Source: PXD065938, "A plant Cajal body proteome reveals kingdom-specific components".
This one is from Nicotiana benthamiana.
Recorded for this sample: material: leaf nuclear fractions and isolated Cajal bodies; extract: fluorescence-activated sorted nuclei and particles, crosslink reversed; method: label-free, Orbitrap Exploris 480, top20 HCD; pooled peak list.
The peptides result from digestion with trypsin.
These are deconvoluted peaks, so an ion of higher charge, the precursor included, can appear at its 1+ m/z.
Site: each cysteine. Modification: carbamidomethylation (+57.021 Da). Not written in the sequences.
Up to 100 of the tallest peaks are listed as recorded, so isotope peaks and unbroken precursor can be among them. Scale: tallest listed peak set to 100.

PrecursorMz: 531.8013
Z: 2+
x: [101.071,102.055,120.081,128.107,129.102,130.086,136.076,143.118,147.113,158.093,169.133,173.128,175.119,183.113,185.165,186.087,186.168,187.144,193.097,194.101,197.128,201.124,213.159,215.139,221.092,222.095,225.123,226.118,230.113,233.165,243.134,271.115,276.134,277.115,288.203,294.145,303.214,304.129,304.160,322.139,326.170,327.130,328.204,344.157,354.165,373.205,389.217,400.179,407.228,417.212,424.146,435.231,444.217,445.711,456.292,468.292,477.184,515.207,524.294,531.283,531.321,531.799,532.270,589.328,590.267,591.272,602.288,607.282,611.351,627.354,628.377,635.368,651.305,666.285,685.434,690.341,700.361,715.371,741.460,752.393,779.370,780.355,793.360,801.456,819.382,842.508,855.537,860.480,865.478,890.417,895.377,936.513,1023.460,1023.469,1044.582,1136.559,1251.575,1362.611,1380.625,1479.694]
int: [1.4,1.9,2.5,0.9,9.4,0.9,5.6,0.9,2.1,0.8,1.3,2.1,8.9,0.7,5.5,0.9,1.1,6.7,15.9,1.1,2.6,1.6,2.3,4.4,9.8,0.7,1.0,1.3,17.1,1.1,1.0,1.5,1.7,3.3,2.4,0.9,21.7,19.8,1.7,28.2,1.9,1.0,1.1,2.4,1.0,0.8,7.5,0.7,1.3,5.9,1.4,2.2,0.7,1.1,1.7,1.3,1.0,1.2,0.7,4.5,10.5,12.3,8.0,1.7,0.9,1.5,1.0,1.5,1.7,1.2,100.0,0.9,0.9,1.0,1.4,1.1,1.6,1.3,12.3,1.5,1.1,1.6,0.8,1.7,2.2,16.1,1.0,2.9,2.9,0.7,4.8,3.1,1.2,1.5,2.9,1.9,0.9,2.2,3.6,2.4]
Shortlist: {"GYTIPLDKR": "very strong, 99%"}
Matched intensity: 62% | Bond coverage: 5 of 8 | Residues whose order the peaks leave open: G1-Y2, P5-D7
Ion assignments: 175.119 is y1; 303.214 is y2; 628.377 is y5; 741.460 is y6; 842.508 is y7; 221.092 is b2; 322.139 is b3; 158.093 is y1-NH3; 611.351 is y5-NH3; 304.129 is b3-H2O; 417.212 is b4-H2O; 627.354 is b6-H2O; 193.097 is a2; 294.145 is a3; 531.799 is precursor++; 187.144 is int. TI-CO; 197.128 is int. TI-H2O; 215.139 is int. TI; 326.170 is int. PLD; 136.076 is Imm-Y; 194.101 is a2 iso1; 222.095 is b2 iso1